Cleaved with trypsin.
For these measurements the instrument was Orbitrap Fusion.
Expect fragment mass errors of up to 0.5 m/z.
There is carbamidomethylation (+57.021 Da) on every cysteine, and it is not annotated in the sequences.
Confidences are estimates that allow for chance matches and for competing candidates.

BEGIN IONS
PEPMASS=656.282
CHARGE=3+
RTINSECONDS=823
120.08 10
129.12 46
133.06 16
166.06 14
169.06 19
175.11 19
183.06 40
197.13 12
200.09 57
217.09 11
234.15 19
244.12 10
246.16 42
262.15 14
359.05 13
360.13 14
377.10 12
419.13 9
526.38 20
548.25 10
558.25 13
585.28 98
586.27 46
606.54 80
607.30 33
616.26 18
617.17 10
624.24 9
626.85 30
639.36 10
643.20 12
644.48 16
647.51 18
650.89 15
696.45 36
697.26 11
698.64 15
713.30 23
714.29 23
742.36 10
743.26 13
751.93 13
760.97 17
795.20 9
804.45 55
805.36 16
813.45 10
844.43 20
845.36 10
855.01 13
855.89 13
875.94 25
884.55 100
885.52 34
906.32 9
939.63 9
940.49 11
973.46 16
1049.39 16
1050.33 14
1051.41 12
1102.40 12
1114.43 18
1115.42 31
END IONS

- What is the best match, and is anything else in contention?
  AQCSECEEEMKPIEAR, probability 99%

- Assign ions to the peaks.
  * 175.11 = y1
* 183.06 = b2-NH3
* 200.09 = b2
* 246.16 = y2
* 360.13 = b3
* 419.13 = a4
* 558.25 = b5-H2O
* 585.28 = y5
* 586.27 = y5 M+1
* 616.26 = y10++
* 696.45 = y11++
* 713.30 = y6
* 751.93 = y12-H2O++
* 760.97 = y12++
* 804.45 = y13++
* 844.43 = y7
* 845.36 = y7 M+1
* 884.55 = y14++
* 973.46 = y8
* 1102.40 = y9

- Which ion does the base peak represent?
  The ion y14++ gives the peak at m/z 884.55; it corresponds to the last 14 residues (CSECEEEMKPIEAR), charge 2+.

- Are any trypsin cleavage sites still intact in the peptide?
  There are none.

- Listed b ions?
  b2 and b3.

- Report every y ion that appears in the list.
  y1, y2, y5, y6, y7, y8, y9, y10, y11, y12, y13 and y14.